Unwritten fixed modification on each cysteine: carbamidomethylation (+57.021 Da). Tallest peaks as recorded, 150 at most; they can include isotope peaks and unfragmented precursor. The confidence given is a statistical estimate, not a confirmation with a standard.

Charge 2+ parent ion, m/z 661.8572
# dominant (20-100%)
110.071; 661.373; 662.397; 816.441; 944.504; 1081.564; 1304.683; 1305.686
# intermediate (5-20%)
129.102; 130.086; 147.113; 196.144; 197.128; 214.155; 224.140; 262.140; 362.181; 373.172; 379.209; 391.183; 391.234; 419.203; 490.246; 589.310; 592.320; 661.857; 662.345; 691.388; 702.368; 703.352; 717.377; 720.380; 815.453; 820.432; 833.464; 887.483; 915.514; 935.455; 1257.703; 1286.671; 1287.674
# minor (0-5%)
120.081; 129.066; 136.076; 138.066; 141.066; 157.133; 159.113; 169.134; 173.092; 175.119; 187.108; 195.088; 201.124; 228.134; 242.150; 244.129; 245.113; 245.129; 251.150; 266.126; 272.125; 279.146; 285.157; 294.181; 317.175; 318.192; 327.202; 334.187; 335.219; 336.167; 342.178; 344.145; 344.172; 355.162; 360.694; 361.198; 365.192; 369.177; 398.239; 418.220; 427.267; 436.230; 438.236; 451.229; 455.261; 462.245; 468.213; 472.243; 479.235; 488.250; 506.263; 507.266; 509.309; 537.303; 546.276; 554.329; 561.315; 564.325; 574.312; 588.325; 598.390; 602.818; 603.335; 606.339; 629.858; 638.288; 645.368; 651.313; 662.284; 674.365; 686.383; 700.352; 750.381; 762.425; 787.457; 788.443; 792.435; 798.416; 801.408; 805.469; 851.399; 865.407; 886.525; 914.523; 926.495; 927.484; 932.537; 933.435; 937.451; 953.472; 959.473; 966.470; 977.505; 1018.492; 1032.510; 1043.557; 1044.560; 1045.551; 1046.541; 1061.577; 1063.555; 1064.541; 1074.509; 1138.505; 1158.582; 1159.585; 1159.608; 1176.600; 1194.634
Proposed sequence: QLHGAVNLVEDK (prob. 99%)
Modified residues: none; Elemental formula: C57H95N17O19; Monoisotopic mass: 1321.6990 Da; Precursor mass error: +0.6 ppm; Matched intensity: 59%; Bond coverage: 10 of 11; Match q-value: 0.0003; Measured neutral mass: 1321.700 Da; Residues whose order the peaks leave open: Q1-L2
Peaks accounted for: Imm-H (110.071), internal GA (129.066), y1-H2O (129.102), y1-NH3 (130.086), y1 (147.113), internal HG (195.088), a2 (214.155), b2-H2O (224.140), internal NL (228.134), b2 (242.150), y2-H2O (244.129), y2-NH3 (245.113), internal LH (251.150), y2 (262.140), internal HGA (266.126), internal AVN (285.157), internal VNL (327.202), internal GAVN (342.178), internal VED (344.145), b7++ (360.694), b3-H2O (361.198), b3-NH3 (362.181), internal HGAV (365.192), y3-H2O (373.172), b3 (379.209), y3 (391.183), internal AVNL (398.239), b4-H2O (418.220), b4-NH3 (419.203), b4 (436.230), y4-H2O (472.243), y4 (490.246), b6-H2O (588.325), b6-NH3 (589.310), y5 (603.335), b6 (606.339), prec++ (661.857), y6-NH3 (700.352), b7-H2O (702.368), b7-NH3 (703.352), y6 (717.377), b7 (720.380), a8 (805.469), b8-H2O (815.453), y7 (816.441), b8 (833.464), y8 (887.483), b9-H2O (914.523), y9-H2O (926.495), y9-NH3 (927.484), b9 (932.537), y9 (944.504), b10-H2O (1043.557), b10-H2O M+1 (1044.560), b10 (1061.577), y10-H2O (1063.555), y10-NH3 (1064.541), y10 (1081.564), b11-H2O (1158.582), b11-H2O M+1 (1159.585), b11 (1176.600)

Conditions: Digestion enzyme: trypsin. The peptides were measured on Orbitrap Exploris 480.